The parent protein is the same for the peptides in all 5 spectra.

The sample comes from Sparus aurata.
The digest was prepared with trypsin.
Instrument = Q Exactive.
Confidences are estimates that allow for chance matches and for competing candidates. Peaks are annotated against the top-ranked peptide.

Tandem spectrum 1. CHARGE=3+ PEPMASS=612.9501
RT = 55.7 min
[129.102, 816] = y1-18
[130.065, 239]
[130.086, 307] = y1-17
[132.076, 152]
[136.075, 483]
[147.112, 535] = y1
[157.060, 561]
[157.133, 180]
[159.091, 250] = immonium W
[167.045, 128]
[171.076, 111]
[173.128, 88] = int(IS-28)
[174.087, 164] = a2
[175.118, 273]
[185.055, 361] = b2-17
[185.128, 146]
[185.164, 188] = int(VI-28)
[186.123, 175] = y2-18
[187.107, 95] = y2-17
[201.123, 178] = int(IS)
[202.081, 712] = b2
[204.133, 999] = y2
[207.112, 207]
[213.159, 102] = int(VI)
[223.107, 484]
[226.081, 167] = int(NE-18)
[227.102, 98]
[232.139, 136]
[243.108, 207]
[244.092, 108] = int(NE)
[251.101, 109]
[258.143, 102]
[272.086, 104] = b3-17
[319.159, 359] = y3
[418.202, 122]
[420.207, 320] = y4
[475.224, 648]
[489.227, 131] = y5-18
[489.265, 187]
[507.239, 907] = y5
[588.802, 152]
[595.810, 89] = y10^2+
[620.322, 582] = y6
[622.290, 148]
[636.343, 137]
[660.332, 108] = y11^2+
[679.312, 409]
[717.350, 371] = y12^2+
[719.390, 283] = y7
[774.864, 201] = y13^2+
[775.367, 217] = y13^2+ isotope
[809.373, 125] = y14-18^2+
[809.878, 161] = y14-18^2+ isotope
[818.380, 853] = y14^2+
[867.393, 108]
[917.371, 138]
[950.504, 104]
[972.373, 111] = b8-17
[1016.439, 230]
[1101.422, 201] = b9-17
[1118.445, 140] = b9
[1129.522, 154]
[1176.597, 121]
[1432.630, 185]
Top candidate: SNSDNERWEVISTDGK
Posterior probability: 99%
Close rivals: none

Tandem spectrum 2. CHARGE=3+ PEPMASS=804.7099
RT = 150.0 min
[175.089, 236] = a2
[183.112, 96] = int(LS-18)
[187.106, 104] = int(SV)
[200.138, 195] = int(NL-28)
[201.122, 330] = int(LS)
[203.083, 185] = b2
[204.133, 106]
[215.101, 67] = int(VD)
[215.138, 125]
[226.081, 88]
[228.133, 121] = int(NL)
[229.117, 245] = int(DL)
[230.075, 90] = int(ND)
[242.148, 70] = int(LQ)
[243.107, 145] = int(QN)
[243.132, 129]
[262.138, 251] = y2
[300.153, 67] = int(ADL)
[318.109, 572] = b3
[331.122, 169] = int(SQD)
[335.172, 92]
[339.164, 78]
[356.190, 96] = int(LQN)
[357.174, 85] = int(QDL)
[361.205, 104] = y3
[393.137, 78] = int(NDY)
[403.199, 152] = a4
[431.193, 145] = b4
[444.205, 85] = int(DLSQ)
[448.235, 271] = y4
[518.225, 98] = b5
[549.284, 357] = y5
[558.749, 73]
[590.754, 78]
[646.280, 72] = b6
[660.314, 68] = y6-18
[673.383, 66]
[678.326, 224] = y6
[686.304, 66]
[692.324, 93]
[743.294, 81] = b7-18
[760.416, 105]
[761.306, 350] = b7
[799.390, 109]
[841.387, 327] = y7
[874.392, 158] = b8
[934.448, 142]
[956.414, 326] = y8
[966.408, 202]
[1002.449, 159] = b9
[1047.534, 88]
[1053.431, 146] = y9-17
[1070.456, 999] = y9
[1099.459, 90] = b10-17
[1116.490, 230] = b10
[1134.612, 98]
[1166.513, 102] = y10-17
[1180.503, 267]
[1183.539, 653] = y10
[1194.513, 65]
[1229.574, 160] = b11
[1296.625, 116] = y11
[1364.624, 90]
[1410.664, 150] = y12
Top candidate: MADLSQDLQNLLNDYETSVDK
Posterior probability: 99%
Close rivals: none

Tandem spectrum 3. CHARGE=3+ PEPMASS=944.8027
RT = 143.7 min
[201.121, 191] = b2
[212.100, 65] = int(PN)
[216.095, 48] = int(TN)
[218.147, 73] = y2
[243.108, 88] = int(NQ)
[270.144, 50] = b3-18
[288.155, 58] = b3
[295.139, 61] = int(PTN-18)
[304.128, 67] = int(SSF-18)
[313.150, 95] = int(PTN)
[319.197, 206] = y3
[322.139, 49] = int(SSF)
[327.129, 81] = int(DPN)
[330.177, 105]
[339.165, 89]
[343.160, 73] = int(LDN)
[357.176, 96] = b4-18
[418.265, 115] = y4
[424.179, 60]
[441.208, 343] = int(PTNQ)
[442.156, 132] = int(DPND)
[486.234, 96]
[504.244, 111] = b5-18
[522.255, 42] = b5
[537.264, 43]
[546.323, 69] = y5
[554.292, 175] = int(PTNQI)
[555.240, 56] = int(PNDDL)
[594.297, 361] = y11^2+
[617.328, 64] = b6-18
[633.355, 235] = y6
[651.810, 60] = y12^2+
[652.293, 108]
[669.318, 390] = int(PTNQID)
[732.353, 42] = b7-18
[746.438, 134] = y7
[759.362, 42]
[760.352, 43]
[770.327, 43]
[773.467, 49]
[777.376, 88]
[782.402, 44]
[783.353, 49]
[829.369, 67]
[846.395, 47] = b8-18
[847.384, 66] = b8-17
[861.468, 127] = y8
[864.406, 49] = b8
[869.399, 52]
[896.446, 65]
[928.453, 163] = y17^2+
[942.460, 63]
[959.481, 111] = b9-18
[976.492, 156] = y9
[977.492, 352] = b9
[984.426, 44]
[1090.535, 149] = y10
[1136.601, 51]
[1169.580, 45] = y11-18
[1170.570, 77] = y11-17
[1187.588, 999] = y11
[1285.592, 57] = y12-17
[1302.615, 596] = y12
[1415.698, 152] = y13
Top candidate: SLSSFLDNLPTNQIDPNDDLSQVTAK
Posterior probability: 99%
Close rivals: none

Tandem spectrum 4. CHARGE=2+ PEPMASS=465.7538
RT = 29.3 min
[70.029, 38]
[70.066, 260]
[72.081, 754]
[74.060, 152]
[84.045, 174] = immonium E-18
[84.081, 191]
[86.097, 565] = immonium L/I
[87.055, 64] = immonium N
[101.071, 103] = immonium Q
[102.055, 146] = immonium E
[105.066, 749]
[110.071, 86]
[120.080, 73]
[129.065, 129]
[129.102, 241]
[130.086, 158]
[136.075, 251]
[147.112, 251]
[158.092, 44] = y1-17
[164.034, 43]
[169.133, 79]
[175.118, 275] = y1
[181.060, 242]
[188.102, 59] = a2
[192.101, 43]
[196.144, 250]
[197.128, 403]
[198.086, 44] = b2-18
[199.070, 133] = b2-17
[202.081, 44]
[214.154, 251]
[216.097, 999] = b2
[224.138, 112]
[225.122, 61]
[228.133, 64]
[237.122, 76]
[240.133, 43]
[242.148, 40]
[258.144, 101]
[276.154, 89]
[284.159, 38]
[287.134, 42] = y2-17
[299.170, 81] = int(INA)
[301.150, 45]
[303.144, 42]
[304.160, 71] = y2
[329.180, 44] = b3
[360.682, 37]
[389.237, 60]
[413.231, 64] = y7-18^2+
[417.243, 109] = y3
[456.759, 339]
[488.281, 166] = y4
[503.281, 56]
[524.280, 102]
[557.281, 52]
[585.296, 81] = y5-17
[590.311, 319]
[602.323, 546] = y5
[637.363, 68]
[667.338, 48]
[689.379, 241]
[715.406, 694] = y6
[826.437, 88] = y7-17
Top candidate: SQINALER
Posterior probability: 99%
Close rivals: none

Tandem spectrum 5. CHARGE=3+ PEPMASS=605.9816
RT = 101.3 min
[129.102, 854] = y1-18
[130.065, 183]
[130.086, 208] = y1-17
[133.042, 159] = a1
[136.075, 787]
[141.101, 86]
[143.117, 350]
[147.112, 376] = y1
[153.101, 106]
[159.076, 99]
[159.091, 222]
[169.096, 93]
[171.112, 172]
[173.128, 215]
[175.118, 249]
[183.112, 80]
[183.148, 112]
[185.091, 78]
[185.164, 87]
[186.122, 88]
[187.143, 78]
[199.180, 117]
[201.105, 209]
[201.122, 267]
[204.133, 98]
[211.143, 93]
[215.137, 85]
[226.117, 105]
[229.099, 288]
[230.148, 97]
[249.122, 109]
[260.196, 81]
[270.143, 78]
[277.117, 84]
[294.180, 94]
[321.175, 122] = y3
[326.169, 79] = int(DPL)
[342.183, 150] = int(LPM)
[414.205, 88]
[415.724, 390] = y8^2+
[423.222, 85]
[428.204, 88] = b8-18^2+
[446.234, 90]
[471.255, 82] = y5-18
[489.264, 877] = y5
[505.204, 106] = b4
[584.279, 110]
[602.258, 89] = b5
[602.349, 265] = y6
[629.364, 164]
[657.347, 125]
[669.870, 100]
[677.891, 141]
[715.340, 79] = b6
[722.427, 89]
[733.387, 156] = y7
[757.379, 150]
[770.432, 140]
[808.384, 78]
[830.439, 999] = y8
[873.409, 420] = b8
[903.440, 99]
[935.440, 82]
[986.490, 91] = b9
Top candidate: C(cam)KTDPLTGLPMLPASSK
Posterior probability: 99%
Close rivals: none

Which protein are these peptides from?
Envoplakin a (evpla, A0A671YGU6).